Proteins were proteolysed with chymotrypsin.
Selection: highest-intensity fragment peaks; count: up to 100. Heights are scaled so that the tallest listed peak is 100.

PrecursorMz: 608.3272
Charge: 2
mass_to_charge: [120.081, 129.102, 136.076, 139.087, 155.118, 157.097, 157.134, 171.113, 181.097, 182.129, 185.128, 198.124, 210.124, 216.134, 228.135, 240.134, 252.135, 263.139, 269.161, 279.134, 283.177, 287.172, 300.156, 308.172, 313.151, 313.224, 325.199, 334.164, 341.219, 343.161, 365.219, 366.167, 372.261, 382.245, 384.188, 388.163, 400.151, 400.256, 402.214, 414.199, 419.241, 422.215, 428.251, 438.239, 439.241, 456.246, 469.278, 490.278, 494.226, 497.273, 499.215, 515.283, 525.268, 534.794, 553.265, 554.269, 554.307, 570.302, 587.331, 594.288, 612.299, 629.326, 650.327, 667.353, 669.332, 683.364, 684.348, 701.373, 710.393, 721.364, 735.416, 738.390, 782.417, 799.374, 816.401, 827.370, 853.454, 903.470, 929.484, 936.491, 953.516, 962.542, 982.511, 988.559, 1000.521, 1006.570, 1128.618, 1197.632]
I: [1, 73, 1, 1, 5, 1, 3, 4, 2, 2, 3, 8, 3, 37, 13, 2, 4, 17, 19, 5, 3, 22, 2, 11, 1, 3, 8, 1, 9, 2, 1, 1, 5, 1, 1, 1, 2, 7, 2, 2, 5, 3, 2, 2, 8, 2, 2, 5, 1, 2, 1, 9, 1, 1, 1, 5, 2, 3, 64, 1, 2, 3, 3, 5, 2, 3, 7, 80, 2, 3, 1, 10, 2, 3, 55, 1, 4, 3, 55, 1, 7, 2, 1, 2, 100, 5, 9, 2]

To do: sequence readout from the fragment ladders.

With a charge of 2+, the precursor at m/z 608.3272 amounts to 1214.640 Da as a neutral molecule.

y series, C-terminal end first, starting from the mass of water plus a proton (19.018):
y2 263.139: +244.121 = possibly F + P, or L/I + M (order not shown)
y3 419.241: +156.102 = R
y4 490.278: +71.037 = A
y5 587.331: +97.053 = P
y6 701.373: +114.042 = N
y7 816.401: +115.028 = D
y8 929.484: +113.083 = L/I
y9 1000.521: +71.037 = A
y10 1128.618: +128.097 = K
The last y ion falls 87.03 short of MH+, which corresponds to S

With a proton (1.007) as the starting point, the b ladder from the N-terminus reads:
b2 216.134: +215.127 = possibly K + S (order not shown)
b3 287.172: +71.038 = A
b4 400.256: +113.084 = L/I
b5 515.283: +115.027 = D
b6 629.326: +114.043 = N
b ion 953.516: +324.190 = residues not identified by this step
The whole peptide (MH+ - H2O) lies 244.12 above the last b ion, matching possibly F + P, or L/I + M (order not shown)

Putting the steps together: SKALDNPAR<244.121>. This is not a full sequence. L is written for L/I.

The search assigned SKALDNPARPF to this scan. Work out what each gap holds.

244.121 Da is PF, whose residues add up to 244.121.
Peptide mass: 1214.641 Da (calculated).

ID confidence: 0.99
Fragment assignments:
mz,ion
263.139,y2
419.241,y3
490.278,y4
587.331,y5
701.373,y6
816.401,y7
929.484,y8
1000.521,y9
1128.618,y10
216.134,b2
287.172,b3
400.256,b4
515.283,b5
629.326,b6
953.516,b9
402.214,y3-NH3
570.302,y5-NH3
684.348,y6-NH3
799.374,y7-NH3
456.246,y8-H2O++
982.511,y9-H2O
198.124,b2-H2O
269.161,b3-H2O
382.245,b4-H2O
497.273,b5-H2O
612.299,b6-NH3
936.491,b9-NH3
372.261,a4
157.134,int AL-CO
185.128,int AL
300.156,int ALD
313.224,int KAL
325.199,int PAR
343.161,int LDN
414.199,int ALDN
428.251,int KALD
439.241,int NPAR
120.081,imm F